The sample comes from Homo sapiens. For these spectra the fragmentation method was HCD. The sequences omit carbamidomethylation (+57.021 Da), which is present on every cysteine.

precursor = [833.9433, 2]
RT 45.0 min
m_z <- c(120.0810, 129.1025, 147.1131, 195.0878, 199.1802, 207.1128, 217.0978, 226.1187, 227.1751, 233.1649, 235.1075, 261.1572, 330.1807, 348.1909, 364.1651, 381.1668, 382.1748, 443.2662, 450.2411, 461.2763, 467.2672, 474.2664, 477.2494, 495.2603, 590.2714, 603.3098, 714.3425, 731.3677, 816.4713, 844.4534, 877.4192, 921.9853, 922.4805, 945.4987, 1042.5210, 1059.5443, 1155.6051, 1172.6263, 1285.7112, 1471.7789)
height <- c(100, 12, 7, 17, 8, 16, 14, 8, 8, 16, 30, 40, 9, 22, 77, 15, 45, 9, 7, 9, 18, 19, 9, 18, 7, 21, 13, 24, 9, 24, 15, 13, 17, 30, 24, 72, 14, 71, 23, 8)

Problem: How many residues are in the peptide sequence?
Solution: Number of residues: 14.

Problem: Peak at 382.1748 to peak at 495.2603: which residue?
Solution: The gap amounts to 113.0855; the matching residue is leucine or isoleucine (L/I) at residue mass 113.0841.

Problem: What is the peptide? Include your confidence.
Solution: FSFLLNTLQENVNK
ID confidence: high

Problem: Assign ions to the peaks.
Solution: y1 147.11 | y2 261.16 | y4 474.27 | y5 603.31 | y6 731.37 | y7 844.45 | y8 945.50 | y9 1059.54 | y10 1172.63 | y11 1285.71 | b2 235.11 | b3 382.17 | b4 495.26 | y1-H2O 129.10 | y6-NH3 714.34 | y9-NH3 1042.52 | y10-NH3 1155.61 | b2-H2O 217.10 | b3-H2O 364.17 | b4-H2O 477.25 | a2 207.11 | a4 467.27 | int. LL-CO 199.18 | int. LL 227.18 | int. SFL-H2O 330.18 | int. SFL 348.19 | int. SFLL 461.28 | immonium F 120.08

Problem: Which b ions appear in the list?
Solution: b2, b3 and b4.

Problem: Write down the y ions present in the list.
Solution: y1, y2, y4, y5, y6, y7, y8, y9, y10 and y11.

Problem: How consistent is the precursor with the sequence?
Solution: We calculate m/z 833.9436, so the error is -0.3 ppm.

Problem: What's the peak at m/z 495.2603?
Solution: Ion b4 is the peak at m/z 495.2603: the first 4 residues (FSFL), charge 1+.